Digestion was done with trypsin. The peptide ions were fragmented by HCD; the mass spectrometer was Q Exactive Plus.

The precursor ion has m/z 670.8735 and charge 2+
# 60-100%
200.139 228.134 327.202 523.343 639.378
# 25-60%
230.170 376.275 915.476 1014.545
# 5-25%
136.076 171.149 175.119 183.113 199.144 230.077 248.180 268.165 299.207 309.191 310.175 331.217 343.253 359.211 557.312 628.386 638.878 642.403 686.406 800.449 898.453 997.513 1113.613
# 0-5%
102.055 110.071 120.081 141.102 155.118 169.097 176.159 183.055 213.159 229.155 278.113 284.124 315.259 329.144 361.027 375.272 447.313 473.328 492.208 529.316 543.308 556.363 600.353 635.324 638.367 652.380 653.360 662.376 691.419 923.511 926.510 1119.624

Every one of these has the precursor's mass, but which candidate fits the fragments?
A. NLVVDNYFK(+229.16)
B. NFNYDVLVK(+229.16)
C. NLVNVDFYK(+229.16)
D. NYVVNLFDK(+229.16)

Answer: A
Compare the matched b and y ions: 10 for A, 1 for B, 7 for C and 3 for D.

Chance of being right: 99%
Ion assignments: 376.275 is y1+, 523.343 is y2+, 686.406 is y3+, 800.449 is y4+, 915.476 is y5+, 1014.545 is y6+, 1113.613 is y7+, 557.312 is y7++, 228.134 is b2+, 327.202 is b3+, 898.453 is y5-NH3+, 997.513 is y6-NH3+, 309.191 is b3-H2O+, 310.175 is b3-NH3+, 200.139 is a2+, 299.207 is a3+, 171.149 is int VV-CO, 199.144 is int VV, 213.159 is int LV, 230.077 is int DN, 278.113 is int NY, 329.144 is int VDN, 492.208 is int VDNY, 120.081 is imm F, 136.076 is imm Y, 230.170 is intact tag